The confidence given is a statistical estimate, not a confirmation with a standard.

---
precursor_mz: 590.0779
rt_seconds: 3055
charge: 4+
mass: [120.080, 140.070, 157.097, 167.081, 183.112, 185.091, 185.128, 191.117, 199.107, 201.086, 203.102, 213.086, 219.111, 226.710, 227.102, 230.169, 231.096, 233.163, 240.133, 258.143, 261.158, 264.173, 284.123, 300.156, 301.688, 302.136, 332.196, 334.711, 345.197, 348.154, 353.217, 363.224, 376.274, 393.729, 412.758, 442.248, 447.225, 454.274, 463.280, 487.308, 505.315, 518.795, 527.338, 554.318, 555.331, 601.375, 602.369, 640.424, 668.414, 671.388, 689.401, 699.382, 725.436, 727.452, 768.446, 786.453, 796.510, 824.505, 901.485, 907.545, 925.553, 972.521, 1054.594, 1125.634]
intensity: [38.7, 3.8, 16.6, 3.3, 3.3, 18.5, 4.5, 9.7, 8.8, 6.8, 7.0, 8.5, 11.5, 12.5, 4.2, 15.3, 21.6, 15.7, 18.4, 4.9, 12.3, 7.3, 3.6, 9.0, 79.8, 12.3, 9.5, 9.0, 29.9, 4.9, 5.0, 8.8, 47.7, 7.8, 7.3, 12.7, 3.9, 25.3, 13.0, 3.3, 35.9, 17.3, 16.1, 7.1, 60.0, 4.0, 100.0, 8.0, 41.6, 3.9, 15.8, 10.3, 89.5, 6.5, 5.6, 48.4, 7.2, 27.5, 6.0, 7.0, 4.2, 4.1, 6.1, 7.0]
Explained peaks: y_1 376.274, y_2 505.315, y_3 602.369, y_3 2+ 301.688, y_4 689.401, y_5 786.453, y_5 2+ 393.729, y_6 901.485, y_7 972.521, b_1 345.197, b_2 442.248, b_3 555.331, b_4 668.414, b_5 725.436, b_6 824.505, b_7 925.553, b_8 1054.594, b_9 1125.634, y_2-H2O 487.308, y_4-H2O 671.388, y_5-H2O 768.446, b_7-H2O 907.545, a_3 527.338, a_4 640.424, a_6 796.510, internal GV 157.097, internal PS-H2O 167.081, internal PS 185.091, internal LA 185.128, internal AF-CO 191.117, internal PE-CO 199.107, internal EA 201.086, internal TE-CO 203.102, internal DP 213.086, internal AF 219.111, internal PE 227.102, internal TE 231.096, internal FL-CO 233.163, internal GVT-H2O 240.133, internal GVT 258.143, internal FL 261.158, internal ADP 284.123, internal LAD 300.156, internal TEA 302.136, internal AFL 332.196, internal EAF 348.154, internal FLAD 447.225, imm(F) 120.080, whole tag 230.169
Top candidate: [+229.1629]-DPILGVTEAFLADPSPEK[+229.1629] (confident)
Mods: a TMT 6/10/11-plex tag on the N-terminus and a TMT 6/10/11-plex tag on K18 | Chemical formula: C102[13C]8H175N21[15N]2O33 | Monoisotopic mass: 2356.2932 Da | Precursor error: -4.5 ppm | Explained intensity: 87% | Backbone bonds with an ion: 16 of 17 | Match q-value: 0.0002 | Neutral mass: 2356.282 Da | Stretches of unproven order: F10-L11

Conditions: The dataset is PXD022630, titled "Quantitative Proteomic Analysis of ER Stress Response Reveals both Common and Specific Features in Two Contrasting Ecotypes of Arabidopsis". Material from Arabidopsis thaliana was analysed. Conditions of this sample: material: whole seedlings. Protein cleavage by trypsin. MS instrument: Q Exactive | fragmentation: HCD.